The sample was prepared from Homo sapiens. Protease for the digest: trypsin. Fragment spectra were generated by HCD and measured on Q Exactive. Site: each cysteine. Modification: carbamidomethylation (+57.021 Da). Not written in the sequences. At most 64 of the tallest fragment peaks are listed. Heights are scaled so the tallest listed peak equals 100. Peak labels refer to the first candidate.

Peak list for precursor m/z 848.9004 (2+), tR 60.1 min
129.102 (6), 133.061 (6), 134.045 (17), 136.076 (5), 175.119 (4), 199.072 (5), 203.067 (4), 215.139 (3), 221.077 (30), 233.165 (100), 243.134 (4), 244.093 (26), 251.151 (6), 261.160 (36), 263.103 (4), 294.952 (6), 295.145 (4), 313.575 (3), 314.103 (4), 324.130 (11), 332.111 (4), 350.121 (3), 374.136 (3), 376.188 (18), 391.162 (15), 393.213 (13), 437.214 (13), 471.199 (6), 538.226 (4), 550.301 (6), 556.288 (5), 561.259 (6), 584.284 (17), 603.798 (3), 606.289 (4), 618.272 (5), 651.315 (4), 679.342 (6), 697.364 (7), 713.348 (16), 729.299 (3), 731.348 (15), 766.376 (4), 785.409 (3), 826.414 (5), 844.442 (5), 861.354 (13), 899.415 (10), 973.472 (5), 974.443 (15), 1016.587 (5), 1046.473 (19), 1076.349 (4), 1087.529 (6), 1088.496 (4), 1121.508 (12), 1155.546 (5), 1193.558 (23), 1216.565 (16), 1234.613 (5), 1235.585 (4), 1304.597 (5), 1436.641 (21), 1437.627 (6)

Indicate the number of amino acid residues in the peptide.
A total of 14 residues.

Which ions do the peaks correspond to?
134.045  y1
203.067  y2-H2O
215.139  int LE-CO
221.077  y2
233.165  a2
243.134  int LE
244.093  int DQ
251.151  int HL
261.160  b2
263.103  int FD
295.145  int FF
324.130  int GEH
332.111  y3-H2O
350.121  y3
376.188  b3
391.162  int FDQ
437.214  int GEHL
471.199  int FGEH
561.259  b9^2
651.315  b5
713.348  y6
899.415  y8
1046.473  y9
1121.508  b9
1193.558  y10
1216.565  b10-H2O
1304.597  y11-NH3
1436.641  y12

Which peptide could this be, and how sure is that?
- LFDQFFGEHLLESD, 99%

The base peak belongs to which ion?
The ion a2 accounts for m/z 233.165: the first 2 residues (LF), charge 1+, minus CO.

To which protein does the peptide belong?
Alpha-crystallin B chain (CRYAB, P02511), residues 23 to 36.

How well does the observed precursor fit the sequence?
The computed m/z is 848.8963; the error is therefore +4.8 ppm.

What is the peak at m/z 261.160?
The m/z 261.160 peak is b2, meaning the first 2 residues (LF), charge 1+.